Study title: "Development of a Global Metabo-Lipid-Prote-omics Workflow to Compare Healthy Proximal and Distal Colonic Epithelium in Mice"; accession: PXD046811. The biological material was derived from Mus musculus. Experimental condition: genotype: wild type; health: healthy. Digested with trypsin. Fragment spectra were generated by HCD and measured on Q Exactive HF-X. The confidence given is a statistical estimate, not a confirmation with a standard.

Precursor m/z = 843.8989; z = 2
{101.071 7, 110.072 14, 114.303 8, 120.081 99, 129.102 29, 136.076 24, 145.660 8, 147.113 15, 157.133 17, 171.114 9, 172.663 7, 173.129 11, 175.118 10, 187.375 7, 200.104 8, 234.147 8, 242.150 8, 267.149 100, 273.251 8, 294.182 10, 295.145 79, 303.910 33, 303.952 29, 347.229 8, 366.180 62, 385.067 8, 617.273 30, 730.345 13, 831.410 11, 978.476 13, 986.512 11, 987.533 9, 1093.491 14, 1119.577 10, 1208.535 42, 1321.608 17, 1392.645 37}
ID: FFALDDFTIC[+57.0215]YFK (0.99)
Elemental formula: C83H111N15O21S
Precursor mass error: +1.9 ppm
Matched intensity: 71%
Bonds covered: 10 of 12
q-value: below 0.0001
Species: Mus musculus
Observed mass: 1685.783 Da
Peak labels: 120.081 (imm F), 129.102 (y1-H2O), 136.076 (imm Y), 147.113 (y1), 267.149 (a2), 294.182 (y2), 295.145 (b2), 366.180 (b3), 617.273 (y4), 730.345 (y5), 831.410 (y6), 978.476 (y7), 1093.491 (y8), 1208.535 (y9), 1321.608 (y10), 1392.645 (y11)